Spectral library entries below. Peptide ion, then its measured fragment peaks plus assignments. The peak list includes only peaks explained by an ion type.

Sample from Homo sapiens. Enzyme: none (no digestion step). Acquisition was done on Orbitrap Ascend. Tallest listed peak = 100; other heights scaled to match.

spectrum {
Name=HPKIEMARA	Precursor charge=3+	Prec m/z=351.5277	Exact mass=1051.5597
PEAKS
915.510=17 y8
818.458=14 y7
690.362=44 y6
670.359=2 internal-PKIEMA
577.276=31 y5
559.266=9 y5-H2O
488.230=3 internal-EMAR
448.233=29 y4
345.203=11 b3-H2O
339.240=4 internal-PKI
317.194=12 y3
246.157=7 y2
235.119=25 b2
229.648=3 b4-H2O++
229.130=5 y2-NH3
217.109=4 b2-H2O
110.071=100 Imm-H
}
Estimated probability: 0.99

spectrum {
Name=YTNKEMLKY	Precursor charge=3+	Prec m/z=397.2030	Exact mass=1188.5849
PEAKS
1026.532=12 y8
1009.502=3 y8-NH3
925.488=10 y7
811.443=10 y6
683.344=4 y5
665.333=2 y5-H2O
636.300=2 b5
554.301=4 y4
502.271=4 internal-KEML
496.254=2 b8-NH3++
454.732=3 y7-NH3++
423.262=2 y3
374.174=3 internal-EML
310.176=12 y2
293.150=2 y2-NH3
237.124=8 a2
182.081=9 y1
136.076=100 Imm-Y
}
Estimated probability: 0.99

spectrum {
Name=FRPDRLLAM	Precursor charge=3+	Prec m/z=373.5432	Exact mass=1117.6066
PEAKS
969.563=43 b8
941.567=68 a8
898.527=38 b7
870.531=48 a7
672.358=35 b5
393.225=8 b6++
304.179=6 b2
287.150=11 b2-NH3
203.085=6 y2-H2O
150.058=6 y1
120.079=100 Imm-F
}
Estimated probability: 0.98

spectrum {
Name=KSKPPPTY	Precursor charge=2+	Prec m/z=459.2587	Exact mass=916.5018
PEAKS
789.415=100 y7
771.403=17 y7-H2O
736.434=10 b7
718.426=21 b7-H2O
702.382=24 y6
684.372=6 y6-H2O
574.289=95 y5
556.278=19 y5-H2O
538.337=10 b5
477.235=23 y4
450.255=24 precursor-H2O++
441.285=8 b4
380.183=14 y3
368.721=14 b7++
344.230=7 b3
309.686=6 b6-NH3++
283.129=7 y2
269.672=7 b5++
216.135=10 b2
199.108=10 b2-NH3
182.082=20 y1
136.076=77 Imm-Y
}
Estimated probability: 0.99